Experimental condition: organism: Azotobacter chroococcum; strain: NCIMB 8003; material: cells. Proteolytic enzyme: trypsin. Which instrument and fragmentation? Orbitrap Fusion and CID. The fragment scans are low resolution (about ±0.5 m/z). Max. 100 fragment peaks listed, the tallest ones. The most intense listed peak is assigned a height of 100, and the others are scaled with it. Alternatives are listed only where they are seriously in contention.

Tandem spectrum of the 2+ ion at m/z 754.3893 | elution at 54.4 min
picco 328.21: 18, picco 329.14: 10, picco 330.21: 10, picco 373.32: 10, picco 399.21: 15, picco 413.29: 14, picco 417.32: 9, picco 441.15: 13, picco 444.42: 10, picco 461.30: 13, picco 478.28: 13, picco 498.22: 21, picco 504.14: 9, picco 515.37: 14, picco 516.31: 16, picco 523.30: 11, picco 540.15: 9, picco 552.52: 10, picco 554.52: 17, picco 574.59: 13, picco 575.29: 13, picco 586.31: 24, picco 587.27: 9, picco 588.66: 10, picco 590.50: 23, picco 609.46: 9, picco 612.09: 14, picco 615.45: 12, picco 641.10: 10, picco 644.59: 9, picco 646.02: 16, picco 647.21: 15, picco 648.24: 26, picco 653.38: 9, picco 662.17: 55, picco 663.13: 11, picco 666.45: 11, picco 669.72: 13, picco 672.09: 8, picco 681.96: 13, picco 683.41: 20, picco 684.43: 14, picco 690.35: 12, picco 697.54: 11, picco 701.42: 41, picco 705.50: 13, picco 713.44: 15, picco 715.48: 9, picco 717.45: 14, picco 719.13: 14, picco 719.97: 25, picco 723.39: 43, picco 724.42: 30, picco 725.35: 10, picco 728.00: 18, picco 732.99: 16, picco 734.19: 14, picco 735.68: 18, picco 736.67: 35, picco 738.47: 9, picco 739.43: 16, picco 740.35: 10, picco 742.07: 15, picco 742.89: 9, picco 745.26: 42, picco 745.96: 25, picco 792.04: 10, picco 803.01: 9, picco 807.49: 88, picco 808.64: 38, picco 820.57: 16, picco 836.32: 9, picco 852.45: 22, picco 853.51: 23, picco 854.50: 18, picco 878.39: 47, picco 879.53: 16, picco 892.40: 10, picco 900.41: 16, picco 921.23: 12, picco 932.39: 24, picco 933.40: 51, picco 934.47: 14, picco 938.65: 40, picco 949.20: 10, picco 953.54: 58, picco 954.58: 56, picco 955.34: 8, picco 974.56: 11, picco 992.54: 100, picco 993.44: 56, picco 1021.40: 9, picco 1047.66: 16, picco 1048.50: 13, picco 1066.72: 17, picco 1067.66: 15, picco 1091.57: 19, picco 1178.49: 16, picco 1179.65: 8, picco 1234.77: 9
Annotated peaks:
478.28	y4
609.46	y5 +M
807.49	y7 +PT
878.39	y8 +A
992.54	y9 +N
1091.57	y10 +V
1178.49	y11 +S
417.32	b4
516.31	b5 +V
701.42	b7 +NA
399.21	b4-H2O
498.22	b5-H2O
683.41	b7-H2O
745.26	prec-H2O(2+)
808.64	y7 iso1
879.53	y8 iso1
993.44	y9 iso1
1179.65	y11 iso1
Shortlist:
  SELSVNAPTMLAM[+15.9949]K (confidence 55%)
  SELSVNAPTM[+15.9949]LAMK (confidence 45%)
The doubt is over which residue is modified.
Measured neutral mass: 1506.764 Da